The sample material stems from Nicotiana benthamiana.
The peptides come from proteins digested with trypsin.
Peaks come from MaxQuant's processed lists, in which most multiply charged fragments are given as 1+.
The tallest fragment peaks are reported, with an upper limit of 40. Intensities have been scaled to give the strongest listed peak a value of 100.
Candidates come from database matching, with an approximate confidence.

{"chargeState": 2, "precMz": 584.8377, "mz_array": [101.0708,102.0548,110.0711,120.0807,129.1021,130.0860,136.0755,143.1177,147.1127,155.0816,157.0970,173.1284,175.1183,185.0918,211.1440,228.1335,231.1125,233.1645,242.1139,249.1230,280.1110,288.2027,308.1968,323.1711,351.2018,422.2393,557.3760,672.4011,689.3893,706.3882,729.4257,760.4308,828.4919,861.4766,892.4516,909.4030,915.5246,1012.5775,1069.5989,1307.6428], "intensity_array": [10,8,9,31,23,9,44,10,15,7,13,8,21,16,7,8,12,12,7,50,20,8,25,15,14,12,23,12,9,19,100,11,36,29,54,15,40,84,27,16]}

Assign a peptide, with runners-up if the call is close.
  VGPSVGDGVIIR - 0.99

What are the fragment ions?
a2 129.10, internal GP 155.08, b2 157.10, y1 175.12, internal PS 185.09, internal GPS 242.11, y2 288.20, b4-18 323.17, b5-18 422.24, y5 557.38, y6 672.40, y7 729.43, y8 828.49, y9 915.52, y10 1012.58, y11 1069.60